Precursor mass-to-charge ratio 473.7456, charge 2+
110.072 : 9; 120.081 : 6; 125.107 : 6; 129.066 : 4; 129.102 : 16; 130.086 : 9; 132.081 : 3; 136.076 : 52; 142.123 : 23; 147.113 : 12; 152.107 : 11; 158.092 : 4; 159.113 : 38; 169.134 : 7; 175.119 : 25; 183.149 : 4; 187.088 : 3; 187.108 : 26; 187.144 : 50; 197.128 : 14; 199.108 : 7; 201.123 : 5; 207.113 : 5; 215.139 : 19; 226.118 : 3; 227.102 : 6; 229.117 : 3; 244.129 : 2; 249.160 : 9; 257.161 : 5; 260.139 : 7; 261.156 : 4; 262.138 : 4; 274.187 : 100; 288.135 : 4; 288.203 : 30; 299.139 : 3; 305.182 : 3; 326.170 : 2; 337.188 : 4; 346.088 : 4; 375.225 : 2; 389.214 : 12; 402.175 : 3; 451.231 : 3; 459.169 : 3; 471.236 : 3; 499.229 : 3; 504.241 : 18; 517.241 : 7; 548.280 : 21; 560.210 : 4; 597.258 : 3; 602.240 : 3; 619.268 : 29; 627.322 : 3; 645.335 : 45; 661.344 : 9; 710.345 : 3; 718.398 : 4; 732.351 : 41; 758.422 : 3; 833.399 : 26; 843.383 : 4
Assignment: LTLDDDVR 99%
Elemental formula: C39H67N11O16 | Monoisotopic mass: 945.4767 Da | Precursor mass error: -0.1 ppm | Observed mass: 945.477 Da
Annotated peaks:
175.119,y1
274.187,y2
389.214,y3
504.241,y4
619.268,y5
732.351,y6
833.399,y7
215.139,b2
158.092,y1-17
257.161,y2-17
602.240,y5-17
197.128,b2-18
187.144,a2
201.123,int LD-28
229.117,int LD
346.088,int DDD
459.169,int LDDD

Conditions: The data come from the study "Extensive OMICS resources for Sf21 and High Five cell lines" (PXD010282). The study covers Spodoptera frugiperda and Trichoplusia ni. The sample: strain: Sf21; material: cells; extract: tryptic peptides, high pH reversed-phase prefractionated; method: MaxQuant Andromeda peak list, HCD FTMS. The digest was prepared with trypsin. Fragment peaks have been charge-reduced to 1+ wherever their charge could be determined.